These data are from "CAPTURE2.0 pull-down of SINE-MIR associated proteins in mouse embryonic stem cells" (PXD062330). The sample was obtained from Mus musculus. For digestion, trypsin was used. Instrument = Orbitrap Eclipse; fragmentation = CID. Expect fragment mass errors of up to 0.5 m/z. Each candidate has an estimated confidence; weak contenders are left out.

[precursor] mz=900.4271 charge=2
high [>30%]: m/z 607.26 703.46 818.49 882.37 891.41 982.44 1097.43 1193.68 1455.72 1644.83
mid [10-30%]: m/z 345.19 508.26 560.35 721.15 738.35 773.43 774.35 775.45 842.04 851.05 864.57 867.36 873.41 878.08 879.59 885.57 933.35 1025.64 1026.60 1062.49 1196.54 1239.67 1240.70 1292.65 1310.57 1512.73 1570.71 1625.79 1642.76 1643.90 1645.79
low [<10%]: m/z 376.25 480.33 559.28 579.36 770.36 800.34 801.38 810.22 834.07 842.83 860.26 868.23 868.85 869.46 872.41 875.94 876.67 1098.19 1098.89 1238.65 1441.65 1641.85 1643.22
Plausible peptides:
1. (tmt)-DYVMEDDVNMAIR, probability 0.99
Elemental formula: C73[13C]4H123N18[15N]O26S2; Theoretical neutral mass: 1798.8433 Da; Precursor mass error: -2.0 ppm; Share of listed intensity explained: 63%; Organism: Mus musculus; Order not shown by the fragments: none
Identified fragments:
- 703.46: y(6)
- 818.49: y(7)
- 933.35: y(8)
- 1062.49: y(9)
- 1193.68: y(10)
- 1292.65: y(11)
- 1455.72: y(12)
- 345.19: b(1)
- 508.26: b(2)
- 607.26: b(3)
- 738.35: b(4)
- 867.36: b(5)
- 982.44: b(6)
- 1097.43: b(7)
- 1196.54: b(8)
- 1310.57: b(9)
- 1441.65: b(10)
- 1512.73: b(11)
- 1625.79: b(12)
- 800.34: y(7)-H2O
- 801.38: y(7)-NH3
- 480.33: a(2)
- 579.36: a(3)
- 891.41: parent-H2O++
- 868.23: b(5) isotope